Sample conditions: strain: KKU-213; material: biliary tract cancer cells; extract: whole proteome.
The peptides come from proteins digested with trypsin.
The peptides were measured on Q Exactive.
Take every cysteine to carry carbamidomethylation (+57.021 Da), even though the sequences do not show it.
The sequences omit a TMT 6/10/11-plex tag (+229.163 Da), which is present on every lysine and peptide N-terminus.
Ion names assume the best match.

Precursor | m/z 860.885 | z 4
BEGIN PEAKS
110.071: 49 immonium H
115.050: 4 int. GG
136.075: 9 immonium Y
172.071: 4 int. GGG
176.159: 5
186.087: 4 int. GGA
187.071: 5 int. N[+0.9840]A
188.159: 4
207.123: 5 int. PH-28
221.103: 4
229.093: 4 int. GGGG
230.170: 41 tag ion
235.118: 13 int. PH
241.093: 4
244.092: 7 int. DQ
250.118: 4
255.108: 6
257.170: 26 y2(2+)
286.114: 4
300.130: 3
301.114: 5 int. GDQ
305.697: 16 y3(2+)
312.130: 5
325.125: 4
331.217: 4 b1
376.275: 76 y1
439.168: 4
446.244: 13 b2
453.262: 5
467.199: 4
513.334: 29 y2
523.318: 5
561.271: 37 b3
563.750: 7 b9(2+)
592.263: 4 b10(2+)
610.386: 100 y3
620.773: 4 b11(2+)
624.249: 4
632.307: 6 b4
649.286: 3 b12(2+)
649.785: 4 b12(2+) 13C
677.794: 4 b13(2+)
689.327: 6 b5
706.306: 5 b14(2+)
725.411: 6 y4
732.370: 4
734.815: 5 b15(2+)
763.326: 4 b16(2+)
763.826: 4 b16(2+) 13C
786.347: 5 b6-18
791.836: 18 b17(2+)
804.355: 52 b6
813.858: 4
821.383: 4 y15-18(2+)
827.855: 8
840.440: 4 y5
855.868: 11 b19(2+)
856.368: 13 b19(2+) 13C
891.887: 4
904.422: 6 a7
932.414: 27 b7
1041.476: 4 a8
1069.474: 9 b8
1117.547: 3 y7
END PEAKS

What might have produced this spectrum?
TDN[+0.9840]AGDQHGGGGGGGGGAGAAGGGGGGENYDDPHK
Chance of being right: 0.99